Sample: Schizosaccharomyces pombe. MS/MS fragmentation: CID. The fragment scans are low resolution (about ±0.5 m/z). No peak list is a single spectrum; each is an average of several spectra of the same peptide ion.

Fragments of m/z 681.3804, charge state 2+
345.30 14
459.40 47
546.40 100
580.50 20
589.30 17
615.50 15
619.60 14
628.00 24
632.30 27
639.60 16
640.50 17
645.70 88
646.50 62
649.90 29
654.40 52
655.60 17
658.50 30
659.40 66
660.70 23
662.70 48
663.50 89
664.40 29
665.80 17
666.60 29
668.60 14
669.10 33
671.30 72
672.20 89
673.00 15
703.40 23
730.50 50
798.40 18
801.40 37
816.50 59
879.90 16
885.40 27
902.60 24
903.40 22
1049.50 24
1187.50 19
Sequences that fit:
  IAQFTAAISNGIR (0.99)
Modified residues: none
Formula: C60H100N18O18
Calculated monoisotopic mass: 1360.7463 Da
From protein: SAGA complex/transcription factor TFIID complex subunit Taf12 (taf12, O13722)
Protein's organism: Schizosaccharomyces pombe
Residues the ladder does not order: I1-A2, G11-I12
Ion assignments: y3 at 345.30; y4 at 459.40; y5 at 546.40; y6 at 659.40; y7 at 730.50; y8 at 801.40; y9 at 902.60; y10 at 1049.50; y11++ at 589.30; b6 at 632.30; b7 at 703.40; b8 at 816.50; b12 at 1187.50; y11-H2O++ at 580.50; b8-H2O at 798.40; b9-H2O or y9-NH3 at 885.40; precursor-H2O++ at 672.20